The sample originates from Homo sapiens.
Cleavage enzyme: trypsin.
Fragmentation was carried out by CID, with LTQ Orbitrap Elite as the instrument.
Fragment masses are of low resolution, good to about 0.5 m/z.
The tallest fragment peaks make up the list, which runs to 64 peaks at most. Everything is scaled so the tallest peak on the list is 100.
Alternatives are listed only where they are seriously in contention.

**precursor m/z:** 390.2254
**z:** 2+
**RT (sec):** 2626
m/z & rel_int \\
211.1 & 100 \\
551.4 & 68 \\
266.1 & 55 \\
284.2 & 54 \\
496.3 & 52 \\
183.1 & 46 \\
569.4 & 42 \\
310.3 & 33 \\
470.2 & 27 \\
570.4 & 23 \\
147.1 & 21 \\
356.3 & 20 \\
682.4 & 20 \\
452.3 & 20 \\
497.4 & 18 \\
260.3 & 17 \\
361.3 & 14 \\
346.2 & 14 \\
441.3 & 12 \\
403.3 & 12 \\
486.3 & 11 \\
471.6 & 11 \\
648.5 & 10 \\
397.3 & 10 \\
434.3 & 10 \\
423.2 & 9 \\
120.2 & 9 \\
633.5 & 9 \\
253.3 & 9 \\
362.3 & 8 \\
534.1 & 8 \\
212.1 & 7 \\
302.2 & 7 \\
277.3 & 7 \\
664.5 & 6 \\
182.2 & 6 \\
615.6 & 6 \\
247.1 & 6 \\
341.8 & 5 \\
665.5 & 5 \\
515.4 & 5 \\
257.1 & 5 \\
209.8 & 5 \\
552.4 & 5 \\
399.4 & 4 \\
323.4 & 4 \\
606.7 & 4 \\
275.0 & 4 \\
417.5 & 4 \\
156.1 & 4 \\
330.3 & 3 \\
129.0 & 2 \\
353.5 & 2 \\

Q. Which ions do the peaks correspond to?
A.
m/z 147.1: y1 +K
m/z 284.2: y2 +H
m/z 470.2: y4 +AD
m/z 569.4: y5 +V
m/z 682.4: y6 +L
m/z 341.8: y6(2+)
m/z 211.1: b2 +PL
m/z 310.3: b3 +V
m/z 496.3: b5 +AD
m/z 633.5: b6 +H
m/z 266.1: y2-18
m/z 183.1: a2
m/z 497.4: b5+i

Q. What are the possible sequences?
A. PLVADHK, probability 0.99

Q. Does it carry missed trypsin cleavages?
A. There are none.

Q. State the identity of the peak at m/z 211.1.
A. The ion b2 accounts for m/z 211.1: the first 2 residues (PL), charge 1+.